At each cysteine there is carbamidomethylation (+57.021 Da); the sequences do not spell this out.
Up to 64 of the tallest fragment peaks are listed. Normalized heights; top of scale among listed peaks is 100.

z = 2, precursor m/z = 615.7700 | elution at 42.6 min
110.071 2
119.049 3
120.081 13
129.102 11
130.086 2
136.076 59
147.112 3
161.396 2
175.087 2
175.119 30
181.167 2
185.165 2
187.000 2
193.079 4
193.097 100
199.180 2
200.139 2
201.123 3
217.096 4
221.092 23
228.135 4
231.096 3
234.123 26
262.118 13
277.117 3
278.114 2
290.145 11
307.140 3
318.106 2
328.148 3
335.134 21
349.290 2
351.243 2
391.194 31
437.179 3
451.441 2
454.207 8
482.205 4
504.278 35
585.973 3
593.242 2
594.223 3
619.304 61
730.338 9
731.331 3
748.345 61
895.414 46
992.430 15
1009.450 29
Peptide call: GYNFEDLTDR isolated at M+1, probable
Modified residues: none; Formula: C53H76N14O20; Bond coverage: 8 of 9; Taxon: Homo sapiens
Assignments:
110.071 2 ?
119.049 3 ?
120.081 13 immonium F
129.102 11 ?
130.086 2 ?
136.076 59 immonium Y
147.112 3 ?
161.396 2 ?
175.087 2 ?
175.119 30 y1
181.167 2 ?
185.165 2 ?
187.000 2 ?
193.079 4 ?
193.097 100 a2
199.180 2 ?
200.139 2 ?
201.123 3 ?
217.096 4 ?
221.092 23 b2
228.135 4 ?
231.096 3 ?
234.123 26 NF-CO internal
262.118 13 NF internal
277.117 3 FE internal
278.114 2 YN internal
290.145 11 y2
307.140 3 a3
318.106 2 b3-NH3
328.148 3 ?
335.134 21 b3
349.290 2 ?
351.243 2 ?
391.194 31 y3
437.179 3 ?
451.441 2 ?
454.207 8 a4
482.205 4 b4
504.278 35 y4
585.973 3 ?
593.242 2 ?
594.223 3 b5-NH3
619.304 61 y5
730.338 9 y6-H2O
731.331 3 ?
748.345 61 y6
895.414 46 y7
992.430 15 y8-NH3
1009.450 29 y8

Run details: The biological source of the sample is Homo sapiens. The protease used was trypsin. Which fragmentation method? HCD.